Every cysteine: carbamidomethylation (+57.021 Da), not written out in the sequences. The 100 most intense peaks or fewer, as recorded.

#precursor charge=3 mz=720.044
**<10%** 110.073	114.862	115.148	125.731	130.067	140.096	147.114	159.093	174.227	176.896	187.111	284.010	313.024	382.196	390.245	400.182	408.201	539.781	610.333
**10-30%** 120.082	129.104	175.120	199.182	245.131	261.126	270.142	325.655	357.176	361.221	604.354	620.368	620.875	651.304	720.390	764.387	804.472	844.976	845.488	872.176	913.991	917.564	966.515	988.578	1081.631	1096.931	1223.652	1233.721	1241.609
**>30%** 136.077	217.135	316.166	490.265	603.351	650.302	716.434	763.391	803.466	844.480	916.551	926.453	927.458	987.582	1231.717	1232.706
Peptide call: AHQANQLYPFAISLIESVR via the M+1 peak
Estimated confidence: highly likely
Modifications: none; Molecular formula: C98H153N27O28; Calculated monoisotopic mass: 2156.1378 Da; Intensity explained: 69%; Bond coverage: 12 of 18; Precursor neutral mass: 2157.110 Da (M+1 peak); Residues the ladder does not order: A1-A4, N5-Q6, P9-F10, S17-V18
Annotated peaks: 110.073 -> immonium H; 120.082 -> immonium F; 136.077 -> immonium Y; 175.120 -> y1; 217.135 -> int. PF-CO; 245.131 -> int. PF; 261.126 -> int. YP; 316.166 -> int. PFA; 325.655 -> b6^2; 361.221 -> y3; 382.196 -> b7^2; 408.201 -> b4; 490.265 -> y4; 603.351 -> y5; 604.354 -> y5+i; 650.302 -> b6; 651.304 -> b6+i; 716.434 -> y6; 763.391 -> b7; 803.466 -> y7; 804.472 -> y7+i; 916.551 -> y8; 926.453 -> b8; 927.458 -> b8+i; 966.515 -> y17-NH3^2; 987.582 -> y9; 988.578 -> y9+i; 1231.717 -> y11; 1241.609 -> b11

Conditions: The specimen is from Homo sapiens. The proteins were cleaved with trypsin. Fragmentation method: HCD.